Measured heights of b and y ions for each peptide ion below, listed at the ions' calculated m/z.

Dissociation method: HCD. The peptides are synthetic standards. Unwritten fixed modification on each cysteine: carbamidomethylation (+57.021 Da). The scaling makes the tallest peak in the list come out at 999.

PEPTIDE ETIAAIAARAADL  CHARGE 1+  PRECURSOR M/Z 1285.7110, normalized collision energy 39
231.098 ... 330 b2
344.182 ... 542 b3
415.219 ... 756 b4
486.256 ... 725 b5
545.304 ... 139 y5
599.340 ... 156 b6
616.341 ... 94 y6
670.377 ... 100 b7
687.378 ... 151 y7
897.515 ... 265 b9
968.552 ... 68 b10
1039.589 ... 92 b11
1154.616 ... 999 b12
1156.668 ... 108 y12

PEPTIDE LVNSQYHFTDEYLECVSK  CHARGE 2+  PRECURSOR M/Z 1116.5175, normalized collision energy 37
147.113 ... 337 y1
213.160 ... 389 b2
234.145 ... 999 y2
327.203 ... 281 b3
333.213 ... 284 y3
414.235 ... 119 b4
493.244 ... 467 y4
542.293 ... 121 b5
622.279 ... 302 y10^2+
622.286 ... 302 y5
705.357 ... 133 b6
735.371 ... 171 y6
842.416 ... 316 b7
989.484 ... 225 b8
1027.476 ... 87 y8
1090.532 ... 68 b9
1205.559 ... 155 b10
1243.551 ... 132 y10
1334.601 ... 332 b11
1390.620 ... 118 y11
1497.664 ... 180 b12
1527.678 ... 69 y12
1610.749 ... 68 b13

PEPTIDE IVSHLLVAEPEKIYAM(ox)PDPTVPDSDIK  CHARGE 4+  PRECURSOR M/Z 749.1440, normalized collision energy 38
147.113 ... 176 y1
213.160 ... 72 b2
260.197 ... 262 y2
337.671 ... 46 y6^2+
375.224 ... 43 y3
437.251 ... 256 b4
462.256 ... 263 y4
486.256 ... 109 y9^2+
550.335 ... 533 b5
577.283 ... 66 y5
663.419 ... 355 b6
674.336 ... 999 y6
715.424 ... 64 b13^2+
762.487 ... 264 b7
773.404 ... 148 y7
832.475 ... 55 b15^2+
833.524 ... 159 b8
874.452 ... 88 y8
903.453 ... 32 y16^2+
962.567 ... 179 b9
971.504 ... 405 y9
1183.584 ... 45 y11
1188.662 ... 29 b11

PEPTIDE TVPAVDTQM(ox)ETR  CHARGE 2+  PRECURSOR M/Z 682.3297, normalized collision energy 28
175.119 ... 17 y1
201.123 ... 36 b2
276.167 ... 18 y2
369.213 ... 10 b4
552.245 ... 24 y4
582.272 ... 999 y10^2+
631.806 ... 14 y11^2+
680.303 ... 22 y5
781.351 ... 49 y6
896.378 ... 84 y7
995.446 ... 78 y8
1066.483 ... 29 y9
1163.536 ... 107 y10

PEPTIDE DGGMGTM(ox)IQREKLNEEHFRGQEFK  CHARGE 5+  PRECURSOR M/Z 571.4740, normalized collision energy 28
147.113 ... 934 y1
173.056 ... 609 b2
230.077 ... 773 b3
294.181 ... 548 y2
456.240 ... 102 y7^2+
524.770 ... 159 y8^2+
589.291 ... 253 y9^2+
608.304 ... 999 y5
692.352 ... 288 y16^3+
710.834 ... 170 y11^2+
730.047 ... 373 y17^3+
767.376 ... 366 y12^2+
779.059 ... 456 y18^3+
812.741 ... 163 y19^3+
831.748 ... 620 y20^3+

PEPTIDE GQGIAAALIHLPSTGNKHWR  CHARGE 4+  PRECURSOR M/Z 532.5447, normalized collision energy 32
175.119 ... 243 y1
186.087 ... 801 b2
243.109 ... 340 b3
249.632 ... 175 y3^2+
361.198 ... 148 y2
444.902 ... 257 y11^3+
482.597 ... 72 y12^3+
493.252 ... 60 y8^2+
498.267 ... 283 b6
520.292 ... 176 y13^3+
541.778 ... 885 y9^2+
543.971 ... 427 y14^3+
543.974 ... 427 b17^3+
567.650 ... 504 y15^3+
591.329 ... 948 y16^3+
598.320 ... 624 y10^2+
629.023 ... 92 y17^3+
648.031 ... 252 y18^3+
666.850 ... 862 y11^2+
723.392 ... 473 y12^2+
779.934 ... 218 y13^2+
797.417 ... 69 y6
815.452 ... 618 y14^2+
815.457 ... 618 b17^2+
850.971 ... 359 y15^2+
886.489 ... 593 y16^2+
898.464 ... 66 y7
985.496 ... 98 y8
1082.549 ... 999 y9
1195.633 ... 207 y10

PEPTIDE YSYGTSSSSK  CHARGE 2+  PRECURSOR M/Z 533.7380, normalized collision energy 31
147.113 ... 694 y1
234.145 ... 337 y2
251.103 ... 999 b2
321.177 ... 952 y3
408.209 ... 142 y4
495.241 ... 105 y5
596.289 ... 146 y6
653.310 ... 790 y7
816.373 ... 906 y8
903.405 ... 635 y9

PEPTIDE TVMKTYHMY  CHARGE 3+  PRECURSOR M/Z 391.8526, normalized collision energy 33
182.081 ... 999 y1
201.123 ... 191 b2
281.157 ... 14 b5^2+
313.122 ... 205 y2
421.697 ... 137 y6^2+
450.181 ... 585 y3
460.259 ... 20 b4
487.217 ... 106 y7^2+
536.751 ... 24 y8^2+
613.244 ... 114 y4
714.292 ... 400 y5
842.387 ... 345 y6
861.429 ... 12 b7
973.427 ... 71 y7